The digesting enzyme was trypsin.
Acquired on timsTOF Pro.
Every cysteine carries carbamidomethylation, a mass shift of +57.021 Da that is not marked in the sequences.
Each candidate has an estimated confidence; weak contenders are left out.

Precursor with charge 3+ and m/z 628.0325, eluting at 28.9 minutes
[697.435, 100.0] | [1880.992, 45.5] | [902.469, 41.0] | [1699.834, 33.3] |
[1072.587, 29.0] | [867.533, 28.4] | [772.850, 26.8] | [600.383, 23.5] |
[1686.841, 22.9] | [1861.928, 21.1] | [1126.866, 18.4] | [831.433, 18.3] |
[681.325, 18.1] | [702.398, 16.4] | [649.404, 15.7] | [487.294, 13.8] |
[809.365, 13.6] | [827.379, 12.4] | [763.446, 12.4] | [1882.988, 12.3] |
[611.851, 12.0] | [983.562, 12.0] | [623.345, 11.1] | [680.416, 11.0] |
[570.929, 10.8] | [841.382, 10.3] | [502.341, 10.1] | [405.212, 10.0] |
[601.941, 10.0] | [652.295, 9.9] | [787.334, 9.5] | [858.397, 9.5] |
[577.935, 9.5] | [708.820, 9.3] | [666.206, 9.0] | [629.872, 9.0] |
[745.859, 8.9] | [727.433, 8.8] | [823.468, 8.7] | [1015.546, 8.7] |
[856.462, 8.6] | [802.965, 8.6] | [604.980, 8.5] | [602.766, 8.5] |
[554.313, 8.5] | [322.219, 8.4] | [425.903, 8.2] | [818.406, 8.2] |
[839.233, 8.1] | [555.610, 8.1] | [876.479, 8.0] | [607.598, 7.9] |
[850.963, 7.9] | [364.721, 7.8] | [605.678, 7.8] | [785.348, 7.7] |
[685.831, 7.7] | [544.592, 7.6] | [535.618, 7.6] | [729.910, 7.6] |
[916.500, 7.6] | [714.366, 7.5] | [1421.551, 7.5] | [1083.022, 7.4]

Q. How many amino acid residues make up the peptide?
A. Number of residues: 17.

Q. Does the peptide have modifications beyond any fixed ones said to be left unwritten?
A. No.

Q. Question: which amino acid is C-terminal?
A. It is arginine (R).

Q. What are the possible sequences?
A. RVLFADEALGLPLAQLR
How sure: high, 99%
Not ruled out: none close

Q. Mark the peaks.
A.
y(4): 487.294
y(5): 600.383
y(6)-NH3: 680.416
y(6): 697.435
b(6): 702.398
b(7): 831.433
y(8): 867.533
b(8): 902.469
b(9): 1015.546
b(10): 1072.587

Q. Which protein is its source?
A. Protein phosphatase 1 regulatory subunit 3F (Ppp1r3f, Q9JIG4), residues 36 to 52.

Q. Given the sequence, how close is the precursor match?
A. Computed m/z 628.0351, giving -4.2 ppm error.

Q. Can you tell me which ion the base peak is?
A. mz=697.435; ion=y(6); description=the last 6 residues (PLAQLR), charge 1+

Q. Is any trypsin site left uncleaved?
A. Yes, 1; the enzyme did not cut after R1.